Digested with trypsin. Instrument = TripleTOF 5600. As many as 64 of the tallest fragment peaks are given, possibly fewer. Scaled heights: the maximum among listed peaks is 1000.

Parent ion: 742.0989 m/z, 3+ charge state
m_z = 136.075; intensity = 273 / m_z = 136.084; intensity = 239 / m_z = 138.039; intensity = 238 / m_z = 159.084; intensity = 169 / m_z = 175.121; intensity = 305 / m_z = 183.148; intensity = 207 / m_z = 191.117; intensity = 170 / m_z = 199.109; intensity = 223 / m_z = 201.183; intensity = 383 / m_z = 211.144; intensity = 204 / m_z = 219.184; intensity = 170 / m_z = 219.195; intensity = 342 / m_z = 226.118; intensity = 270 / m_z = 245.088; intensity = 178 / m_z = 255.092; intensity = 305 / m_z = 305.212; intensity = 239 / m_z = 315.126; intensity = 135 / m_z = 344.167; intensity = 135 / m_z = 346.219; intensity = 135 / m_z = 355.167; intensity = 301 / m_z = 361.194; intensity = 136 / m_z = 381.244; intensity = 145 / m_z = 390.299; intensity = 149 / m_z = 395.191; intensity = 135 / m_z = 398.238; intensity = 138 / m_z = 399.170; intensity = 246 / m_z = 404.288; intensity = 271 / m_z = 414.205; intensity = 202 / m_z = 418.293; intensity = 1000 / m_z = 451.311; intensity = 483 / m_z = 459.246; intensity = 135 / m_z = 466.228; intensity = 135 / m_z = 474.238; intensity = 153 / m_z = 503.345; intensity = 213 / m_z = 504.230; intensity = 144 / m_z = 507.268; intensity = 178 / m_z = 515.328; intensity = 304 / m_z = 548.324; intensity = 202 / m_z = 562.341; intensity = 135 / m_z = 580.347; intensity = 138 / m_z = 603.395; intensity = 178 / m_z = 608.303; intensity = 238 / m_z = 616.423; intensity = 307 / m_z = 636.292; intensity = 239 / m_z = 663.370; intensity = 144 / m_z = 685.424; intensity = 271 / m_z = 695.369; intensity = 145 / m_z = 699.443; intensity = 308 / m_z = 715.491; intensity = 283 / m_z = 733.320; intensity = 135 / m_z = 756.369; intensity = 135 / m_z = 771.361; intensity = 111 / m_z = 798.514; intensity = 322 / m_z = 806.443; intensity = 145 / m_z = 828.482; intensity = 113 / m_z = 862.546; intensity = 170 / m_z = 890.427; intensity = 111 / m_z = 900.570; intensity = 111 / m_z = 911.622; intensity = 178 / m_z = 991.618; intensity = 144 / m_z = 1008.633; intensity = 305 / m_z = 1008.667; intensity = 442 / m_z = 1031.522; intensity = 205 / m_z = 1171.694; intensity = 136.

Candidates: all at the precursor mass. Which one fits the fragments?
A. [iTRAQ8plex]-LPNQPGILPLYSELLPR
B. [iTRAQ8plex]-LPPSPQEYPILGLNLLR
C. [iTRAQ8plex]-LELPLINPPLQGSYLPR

It is B, [iTRAQ8plex]-LPPSPQEYPILGLNLLR.

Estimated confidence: secure
Labelled peaks:
| m/z | ion |
|---|---|
| 175.121 | y1 |
| 515.328 | y4 |
| 685.424 | y6 |
| 798.514 | y7 |
| 911.622 | y8 |
| 1008.667 | y9 |
| 418.293 | b1 |
| 699.443 | b4 |
| 991.618 | y9-NH3 |
| 390.299 | a1 |
| 398.238 | int(LGLN) |
| 136.075 | immonium Y |
| 305.212 | intact tag |